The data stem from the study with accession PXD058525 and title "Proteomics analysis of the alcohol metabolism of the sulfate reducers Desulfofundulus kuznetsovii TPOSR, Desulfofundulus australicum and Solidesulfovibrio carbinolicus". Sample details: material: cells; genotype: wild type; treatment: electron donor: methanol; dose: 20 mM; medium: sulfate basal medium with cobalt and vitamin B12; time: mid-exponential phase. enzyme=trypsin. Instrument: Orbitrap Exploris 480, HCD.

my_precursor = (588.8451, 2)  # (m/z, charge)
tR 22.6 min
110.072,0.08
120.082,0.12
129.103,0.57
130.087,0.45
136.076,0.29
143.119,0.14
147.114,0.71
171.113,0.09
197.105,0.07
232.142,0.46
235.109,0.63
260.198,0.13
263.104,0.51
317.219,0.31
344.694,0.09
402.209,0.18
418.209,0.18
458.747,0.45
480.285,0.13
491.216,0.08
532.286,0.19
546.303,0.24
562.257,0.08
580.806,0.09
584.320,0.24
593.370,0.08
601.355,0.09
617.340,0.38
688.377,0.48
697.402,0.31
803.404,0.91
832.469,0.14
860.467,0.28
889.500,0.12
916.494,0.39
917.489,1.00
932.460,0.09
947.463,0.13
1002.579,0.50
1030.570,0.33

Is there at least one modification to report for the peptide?
Modifications to report: none.

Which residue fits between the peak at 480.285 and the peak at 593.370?
Observed 113.085, residue mass 113.084, matched to leucine or isoleucine (L/I).

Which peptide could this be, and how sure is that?
GRLQELYGIK (almost certain, 99%)

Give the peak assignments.
y1 (147.11), y2 (260.20), y3 (317.22), y4 (480.29), y5 (593.37), b5 (584.32), b6 (697.40), b7 (860.47), b8 (917.49), b9 (1030.57), y1-H2O (129.10), y1-NH3 (130.09), y7-H2O (832.47), b2-NH3 (197.11), a8 (889.50), a9 (1002.58), imm(Y) (136.08)
Looks chimeric with: DFLDAAKADGR, charge 2, m/z 589.80; its peaks: y2 (232.14), b2 (263.10), y4 (418.21), b4 (491.22), y5 (546.30), b5 (562.26), y6 (617.34), y7 (688.38), y8 (803.40), y9 (916.49)